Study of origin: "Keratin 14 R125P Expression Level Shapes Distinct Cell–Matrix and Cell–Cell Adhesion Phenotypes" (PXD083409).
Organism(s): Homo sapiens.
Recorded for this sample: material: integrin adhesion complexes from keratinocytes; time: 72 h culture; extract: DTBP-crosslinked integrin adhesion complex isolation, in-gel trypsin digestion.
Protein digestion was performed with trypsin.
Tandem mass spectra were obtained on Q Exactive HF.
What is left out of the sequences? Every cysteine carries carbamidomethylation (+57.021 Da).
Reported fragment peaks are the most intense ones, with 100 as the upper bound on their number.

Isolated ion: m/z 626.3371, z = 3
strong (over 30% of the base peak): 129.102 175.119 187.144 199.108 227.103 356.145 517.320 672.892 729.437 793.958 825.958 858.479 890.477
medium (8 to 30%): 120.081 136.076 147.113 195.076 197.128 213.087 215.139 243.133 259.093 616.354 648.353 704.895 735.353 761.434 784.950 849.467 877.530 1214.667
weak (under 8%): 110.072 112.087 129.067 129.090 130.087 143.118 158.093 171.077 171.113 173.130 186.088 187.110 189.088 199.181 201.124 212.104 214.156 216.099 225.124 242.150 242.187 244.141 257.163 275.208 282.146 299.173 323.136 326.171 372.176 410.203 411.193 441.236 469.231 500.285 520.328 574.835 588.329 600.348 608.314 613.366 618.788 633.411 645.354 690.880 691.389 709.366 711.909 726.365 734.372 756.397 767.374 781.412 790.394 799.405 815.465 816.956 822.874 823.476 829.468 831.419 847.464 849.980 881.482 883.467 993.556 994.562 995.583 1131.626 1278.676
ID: PEEIIM(ox)DRPFLFVVR 0.99
Mods: oxidation on M6 | Molecular formula: C87H137N21O23S | Calculated monoisotopic mass: 1875.9917 Da | Error: -1.2 ppm | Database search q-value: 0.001 | Measured neutral mass: 1875.989 Da | Termini: one end was not made by the enzyme | Stretches of unproven order: P9-F10, F12-V14
Peaks accounted for:
175.119	y(1)
520.328	y(4)
633.411	y(5)
877.530	y(7)
517.320	y(8)^2
574.835	y(9)^2
648.353	y(10)^2
704.895	y(11)^2
761.434	y(12)^2
825.958	y(13)^2
890.477	y(14)^2
227.103	b(2)
356.145	b(3)
469.231	b(4)
158.093	y(1)-NH3
257.163	y(2)-NH3
1131.626	y(9)-NH3
1278.676	y(10)-NH3
616.354	y(10)-CH4SO^2
672.892	y(11)-CH4SO^2
729.437	y(12)-CH4SO^2
793.958	y(13)-CH4SO^2
816.956	y(13)-H2O^2
858.479	y(14)-CH4SO^2
881.482	y(14)-H2O^2
199.108	a(2)
441.236	a(4)
372.176	internal-EEI
112.087	imm(R-NH3)
120.081	imm(F)